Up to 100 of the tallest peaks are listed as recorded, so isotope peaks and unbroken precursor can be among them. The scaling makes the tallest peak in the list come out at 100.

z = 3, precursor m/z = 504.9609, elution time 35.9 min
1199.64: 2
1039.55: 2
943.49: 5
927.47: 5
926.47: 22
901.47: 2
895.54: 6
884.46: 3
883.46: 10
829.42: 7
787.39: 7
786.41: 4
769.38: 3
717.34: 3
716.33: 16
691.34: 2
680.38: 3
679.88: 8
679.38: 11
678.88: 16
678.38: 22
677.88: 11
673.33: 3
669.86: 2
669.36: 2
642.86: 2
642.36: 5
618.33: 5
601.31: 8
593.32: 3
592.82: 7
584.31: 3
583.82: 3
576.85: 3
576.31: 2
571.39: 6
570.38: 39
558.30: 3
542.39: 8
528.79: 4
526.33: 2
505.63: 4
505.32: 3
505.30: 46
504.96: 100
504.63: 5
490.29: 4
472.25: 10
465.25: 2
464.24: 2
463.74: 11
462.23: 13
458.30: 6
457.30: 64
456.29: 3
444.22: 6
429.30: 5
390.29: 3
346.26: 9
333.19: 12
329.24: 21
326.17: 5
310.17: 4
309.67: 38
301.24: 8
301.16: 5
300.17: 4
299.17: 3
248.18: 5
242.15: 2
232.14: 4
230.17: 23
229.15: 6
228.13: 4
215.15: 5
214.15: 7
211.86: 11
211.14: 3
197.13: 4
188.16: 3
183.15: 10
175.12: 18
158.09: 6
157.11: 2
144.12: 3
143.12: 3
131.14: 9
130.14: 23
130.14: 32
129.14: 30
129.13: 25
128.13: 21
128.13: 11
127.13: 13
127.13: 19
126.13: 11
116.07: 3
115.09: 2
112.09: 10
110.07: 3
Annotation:
Imm-R-NH3	112.09
reporter ion	126.13
reporter ion	127.13
reporter ion	127.13
reporter ion	128.13
reporter ion	128.13
reporter ion	129.13
reporter ion	129.14
reporter ion	130.14
reporter ion	130.14
reporter ion	131.14
y1-H2O	157.11
y1-NH3	158.09
y1	175.12
int(LP-CO)	183.15
int(LP)	211.14
int(QL-CO)	214.15
whole tag	230.17
y2	232.14
int(QL)	242.15
y5-NH3++	301.16
a1	301.24
y5++	309.67
y5++ isotope	310.17
int(PID)	326.17
b1	329.24
y3	333.19
a2	429.30
y4-H2O	444.22
b2	457.30
b2 isotope	458.30
y4	462.23
y8-NH3++	463.74
y8-NH3++ isotope	464.24
y8++	472.25
p+++	504.96
p+++ isotope	505.30
p+++ 2nd isotope	505.63
b7++	526.33
y9++	528.79
a3	542.39
b3	570.38
b3 isotope	571.39
y10-H2O++	583.82
y10-NH3++	584.31
y10++	592.82
y10++ isotope	593.32
y5-NH3	601.31
y5	618.33
y6-NH3	716.33
y6-NH3 isotope	717.34
y7-NH3	829.42
b6	895.54
y8-NH3	926.47
y8-NH3 isotope	927.47
y8	943.49
y9-NH3	1039.55
Best candidate: [TMT6plex]-VQLPIDRETGR [high]
Explained intensity: 79% | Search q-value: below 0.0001 | Observed mass: 1511.861 Da

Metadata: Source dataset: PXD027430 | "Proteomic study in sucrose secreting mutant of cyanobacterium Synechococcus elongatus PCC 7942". Sample source (organism): Synechococcus elongatus PCC 7942 = FACHB-805. Proteomic analysis of a Synechococcus elongatus PCC 7942 strain engineered for inducible sucrose secretion, to see how sucrose export changes the proteome. Samples were TMT-labelled and pooled, so the single run holds several conditions mixed together. Enzyme used for proteolysis: trypsin. The experiment used Q Exactive HF as its mass spectrometer.